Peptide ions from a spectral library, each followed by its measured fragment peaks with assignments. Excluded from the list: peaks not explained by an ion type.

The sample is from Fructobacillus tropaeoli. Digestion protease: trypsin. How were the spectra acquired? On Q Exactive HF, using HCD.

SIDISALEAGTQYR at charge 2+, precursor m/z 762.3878
84.045 3 immonium E-H2O
86.097 51 immonium L/I
101.071 6 immonium Q
159.076 10 int SA
173.128 74 a2
175.119 18 y1
201.088 4 int EA
201.123 63 b2
229.118 17 int ID
230.113 13 int TQ
272.161 6 int ISA
298.138 5 b3-H2O
316.150 100 b3
338.179 10 y2
359.156 17 int EAGT
387.184 7 int DISA
401.239 7 a4
429.232 6 b4
466.236 4 y3
624.312 20 y5
695.346 22 y6
824.384 6 y7
Confidence: 0.99